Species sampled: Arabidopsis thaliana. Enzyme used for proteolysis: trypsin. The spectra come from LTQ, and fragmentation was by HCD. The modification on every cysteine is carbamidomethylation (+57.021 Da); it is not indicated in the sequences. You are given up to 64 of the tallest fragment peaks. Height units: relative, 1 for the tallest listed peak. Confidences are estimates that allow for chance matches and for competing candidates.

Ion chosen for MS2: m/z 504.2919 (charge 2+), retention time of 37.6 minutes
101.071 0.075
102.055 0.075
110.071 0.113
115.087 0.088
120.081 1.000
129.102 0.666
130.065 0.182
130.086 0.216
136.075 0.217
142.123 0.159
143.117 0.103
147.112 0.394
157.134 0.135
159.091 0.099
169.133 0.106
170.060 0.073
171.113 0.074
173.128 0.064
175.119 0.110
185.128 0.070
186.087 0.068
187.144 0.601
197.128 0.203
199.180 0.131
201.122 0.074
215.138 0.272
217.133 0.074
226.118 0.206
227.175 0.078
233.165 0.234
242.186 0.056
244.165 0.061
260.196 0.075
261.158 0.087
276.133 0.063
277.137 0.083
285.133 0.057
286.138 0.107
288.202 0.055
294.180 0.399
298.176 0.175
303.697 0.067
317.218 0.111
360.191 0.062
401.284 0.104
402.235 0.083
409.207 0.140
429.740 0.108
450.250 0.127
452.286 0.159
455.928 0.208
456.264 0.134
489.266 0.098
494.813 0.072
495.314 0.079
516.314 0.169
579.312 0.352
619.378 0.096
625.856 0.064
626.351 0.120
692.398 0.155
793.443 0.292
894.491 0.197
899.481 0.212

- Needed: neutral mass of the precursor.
  It is 1006.569 Da, since (m/z − 1.00728) × 2 gives that value.

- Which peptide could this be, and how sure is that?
  * ITTIGIDFK, probability 0.99

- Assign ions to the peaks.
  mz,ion
120.081,imm(F)
129.102,y_1-18
130.086,y_1-17
143.117,internal-IG-28
147.112,y_1
171.113,internal-IG
187.144,a_2
197.128,b_2-18
215.138,b_2
286.138,internal-GID
294.180,y_2
298.176,b_3-18
409.207,y_3
579.312,y_5
692.398,y_6
793.443,y_7
894.491,y_8